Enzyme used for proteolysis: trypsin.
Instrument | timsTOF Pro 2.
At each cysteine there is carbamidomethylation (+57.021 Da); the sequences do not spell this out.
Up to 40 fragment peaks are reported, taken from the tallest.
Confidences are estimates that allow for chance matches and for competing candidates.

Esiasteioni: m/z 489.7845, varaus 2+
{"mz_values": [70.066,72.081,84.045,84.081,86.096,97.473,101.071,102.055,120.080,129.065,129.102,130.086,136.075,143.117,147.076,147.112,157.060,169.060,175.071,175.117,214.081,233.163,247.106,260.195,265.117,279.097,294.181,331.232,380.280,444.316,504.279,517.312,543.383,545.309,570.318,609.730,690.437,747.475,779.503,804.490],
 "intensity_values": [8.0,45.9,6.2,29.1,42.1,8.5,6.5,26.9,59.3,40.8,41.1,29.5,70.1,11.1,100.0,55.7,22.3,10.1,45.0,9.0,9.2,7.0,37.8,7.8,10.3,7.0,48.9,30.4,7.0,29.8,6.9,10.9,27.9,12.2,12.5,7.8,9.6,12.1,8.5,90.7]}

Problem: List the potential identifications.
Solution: SSGGFVLALK
ID confidence: almost certain, 99%

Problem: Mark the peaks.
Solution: a2 at 147.076; y8 at 804.490; F immonium at 120.080; y1 at 147.112; V immonium at 72.081; b2 at 175.071; L/I immonium at 86.096; y1-H2O at 129.102; y3 at 331.232; y4 at 444.316; y1-NH3 at 130.086; K-NH3 immonium at 84.081; y5 at 543.383; b2-H2O at 157.060; y7 at 747.475; b3-H2O at 214.081; y2 at 260.195

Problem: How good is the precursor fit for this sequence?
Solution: The calculated m/z equals 489.7846; accordingly, the error equals -0.1 ppm.

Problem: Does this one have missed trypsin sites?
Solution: No site was missed.

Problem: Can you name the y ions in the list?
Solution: y1, y2, y3, y4, y5, y7 and y8.

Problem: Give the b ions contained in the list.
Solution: b2.